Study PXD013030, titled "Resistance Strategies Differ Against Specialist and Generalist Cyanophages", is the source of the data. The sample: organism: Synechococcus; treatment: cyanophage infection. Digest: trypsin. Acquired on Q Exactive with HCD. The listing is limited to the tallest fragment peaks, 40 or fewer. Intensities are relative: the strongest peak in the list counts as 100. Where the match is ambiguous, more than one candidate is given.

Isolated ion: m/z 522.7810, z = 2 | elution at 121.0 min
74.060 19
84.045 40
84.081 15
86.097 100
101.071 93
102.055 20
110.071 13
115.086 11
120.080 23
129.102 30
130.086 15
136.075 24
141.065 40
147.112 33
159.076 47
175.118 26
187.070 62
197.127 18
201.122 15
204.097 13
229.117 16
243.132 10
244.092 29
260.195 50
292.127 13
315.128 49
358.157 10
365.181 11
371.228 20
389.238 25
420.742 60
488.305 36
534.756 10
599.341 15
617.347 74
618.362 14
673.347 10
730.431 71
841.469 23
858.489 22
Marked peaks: 147.112 (y1), 260.195 (y2), 389.238 (y3), 488.305 (y4), 617.347 (y5), 730.431 (y6), 858.489 (y7), 187.070 (b2), 315.128 (b3), 129.102 (y1-H2O), 130.086 (y1-NH3), 371.228 (y3-H2O), 599.341 (y5-H2O), 841.469 (y7-NH3), 420.742 (y7-H2O^2+), 159.076 (a2), 201.122 (internal EV-CO), 229.117 (internal EV), 243.132 (internal LE), 244.092 (internal DQ), 358.157 (internal EVE), 84.045 (imm E-H2O), 84.081 (imm K-NH3), 86.097 (imm L/I), 101.071 (imm Q), 102.055 (imm E)
Assignment: ADQLEVELK
Probability correct: 99%
Close rivals: none
Theoretical neutral mass: 1043.5499 Da | Order not fixed by the main ion series: A1-D2